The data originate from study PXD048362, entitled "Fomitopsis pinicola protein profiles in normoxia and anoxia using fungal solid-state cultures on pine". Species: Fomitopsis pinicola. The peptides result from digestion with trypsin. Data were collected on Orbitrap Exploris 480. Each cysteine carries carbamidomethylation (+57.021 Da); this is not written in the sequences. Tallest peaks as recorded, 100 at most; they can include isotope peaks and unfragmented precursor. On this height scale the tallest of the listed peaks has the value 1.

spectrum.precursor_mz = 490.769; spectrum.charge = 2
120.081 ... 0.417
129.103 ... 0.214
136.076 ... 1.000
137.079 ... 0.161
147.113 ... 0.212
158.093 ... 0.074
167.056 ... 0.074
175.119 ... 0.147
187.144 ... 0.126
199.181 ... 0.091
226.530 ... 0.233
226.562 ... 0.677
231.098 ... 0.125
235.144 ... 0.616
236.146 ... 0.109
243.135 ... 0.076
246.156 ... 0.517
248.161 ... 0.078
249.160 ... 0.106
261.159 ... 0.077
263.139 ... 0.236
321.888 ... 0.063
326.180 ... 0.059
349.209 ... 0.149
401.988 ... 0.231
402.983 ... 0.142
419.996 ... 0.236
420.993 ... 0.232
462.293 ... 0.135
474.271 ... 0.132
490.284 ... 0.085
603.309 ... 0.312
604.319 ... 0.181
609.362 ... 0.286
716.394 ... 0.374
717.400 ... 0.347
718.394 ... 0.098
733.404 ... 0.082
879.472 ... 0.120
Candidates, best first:
1) EEIFLTTK	confident
Modified residues: none
Theoretical neutral mass: 979.5226 Da
Share of listed intensity explained: 19%
Cleavages seen: 5 of 7
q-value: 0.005
Neutral mass: 979.523 Da
Order not fixed by the main ion series: E1-I3
Identified fragments: Imm-F at 120.081, y1-H2O+ at 129.103, y1+ at 147.113, a2+ at 231.098, y2+ at 248.161, y3+ at 349.209, y4+ at 462.293, y5+ at 609.362